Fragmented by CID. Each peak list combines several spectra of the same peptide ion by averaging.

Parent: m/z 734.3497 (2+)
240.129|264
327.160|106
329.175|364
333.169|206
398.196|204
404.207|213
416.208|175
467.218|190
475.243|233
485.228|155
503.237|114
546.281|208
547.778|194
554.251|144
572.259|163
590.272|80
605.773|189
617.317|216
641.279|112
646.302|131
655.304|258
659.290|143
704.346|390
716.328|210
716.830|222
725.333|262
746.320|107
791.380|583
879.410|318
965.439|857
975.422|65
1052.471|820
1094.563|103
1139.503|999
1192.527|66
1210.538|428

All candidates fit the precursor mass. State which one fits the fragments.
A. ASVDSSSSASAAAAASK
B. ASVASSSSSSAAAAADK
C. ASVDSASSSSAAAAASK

Option: B; peptide: ASVASSSSSSAAAAADK. Totals of matched b and y ions: 3 for A, 17 for B and 3 for C.

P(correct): 99%
Fragment matches: 333.169 is y3; 404.207 is y4; 475.243 is y5; 546.281 is y6; 617.317 is y7; 704.346 is y8; 791.380 is y9; 965.439 is y11; 1052.471 is y12; 1139.503 is y13; 1210.538 is y14; 605.773 is y14++; 655.304 is y15++; 329.175 is b4; 416.208 is b5; 503.237 is b6; 590.272 is b7; 1192.527 is y14-H2O; 646.302 is y15-H2O++; 240.129 is b3-H2O; 398.196 is b5-H2O; 485.228 is b6-H2O; 572.259 is b7-H2O; 659.290 is b8-H2O; 746.320 is b9-H2O; 975.422 is b12-H2O; 725.333 is precursor-H2O++